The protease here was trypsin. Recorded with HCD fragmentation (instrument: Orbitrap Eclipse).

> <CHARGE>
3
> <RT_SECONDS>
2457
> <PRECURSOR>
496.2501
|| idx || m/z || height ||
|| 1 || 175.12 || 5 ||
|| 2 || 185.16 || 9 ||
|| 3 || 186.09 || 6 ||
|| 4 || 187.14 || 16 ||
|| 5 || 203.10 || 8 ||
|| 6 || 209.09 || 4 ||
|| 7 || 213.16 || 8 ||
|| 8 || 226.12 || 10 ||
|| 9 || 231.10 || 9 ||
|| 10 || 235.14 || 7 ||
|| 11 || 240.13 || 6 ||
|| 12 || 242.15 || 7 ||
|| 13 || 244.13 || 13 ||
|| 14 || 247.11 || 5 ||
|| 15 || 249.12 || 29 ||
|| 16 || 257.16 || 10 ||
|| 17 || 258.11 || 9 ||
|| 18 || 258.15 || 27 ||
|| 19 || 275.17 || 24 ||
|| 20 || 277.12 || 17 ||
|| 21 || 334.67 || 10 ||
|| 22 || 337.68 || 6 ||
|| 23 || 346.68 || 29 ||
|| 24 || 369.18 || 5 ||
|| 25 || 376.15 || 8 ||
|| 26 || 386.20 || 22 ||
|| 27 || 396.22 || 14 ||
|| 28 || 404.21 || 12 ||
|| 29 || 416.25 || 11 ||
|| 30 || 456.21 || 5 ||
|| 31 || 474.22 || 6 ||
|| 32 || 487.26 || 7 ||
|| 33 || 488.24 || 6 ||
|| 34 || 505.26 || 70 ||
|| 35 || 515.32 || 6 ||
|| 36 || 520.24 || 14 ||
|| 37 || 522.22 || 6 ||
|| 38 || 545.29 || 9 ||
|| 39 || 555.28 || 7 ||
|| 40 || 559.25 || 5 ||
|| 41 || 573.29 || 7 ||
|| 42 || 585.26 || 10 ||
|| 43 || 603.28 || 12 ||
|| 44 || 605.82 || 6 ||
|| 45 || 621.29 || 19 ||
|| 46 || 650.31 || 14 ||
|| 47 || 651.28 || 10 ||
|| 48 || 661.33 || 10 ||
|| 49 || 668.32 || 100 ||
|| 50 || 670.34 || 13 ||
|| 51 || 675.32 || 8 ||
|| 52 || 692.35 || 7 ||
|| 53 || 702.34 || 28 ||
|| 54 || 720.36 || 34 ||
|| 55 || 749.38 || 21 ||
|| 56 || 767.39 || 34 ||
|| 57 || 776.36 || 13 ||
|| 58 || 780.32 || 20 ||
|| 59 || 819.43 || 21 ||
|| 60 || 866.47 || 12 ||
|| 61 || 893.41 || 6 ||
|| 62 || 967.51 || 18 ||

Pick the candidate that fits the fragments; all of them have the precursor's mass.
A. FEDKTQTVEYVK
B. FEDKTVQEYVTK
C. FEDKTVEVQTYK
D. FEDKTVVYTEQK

(D)
Series b and y, matched ions: 7 for A, 9 for B, 9 for C and 15 for D.

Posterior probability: 99%
Annotated peaks:
internal-TE-CO 203.10
internal-TE 231.10
y4-H2O++ 244.13
a2 249.12
y2-H2O 257.16
y2-NH3 258.15
y2 275.17
b2 277.12
y5++ 334.67
y3-H2O 386.20
y3 404.21
internal-EDKT 474.22
y4-NH3 488.24
y4 505.26
b4 520.24
internal-YTEQ 522.22
b5-H2O 603.28
y10++ 605.82
b5 621.29
y5-H2O 650.31
y11-H2O++ 661.33
y5 668.32
y11++ 670.34
b6-H2O 702.34
b6 720.36
y6-H2O 749.38
y6 767.39
b7 819.43
y7 866.47
y8 967.51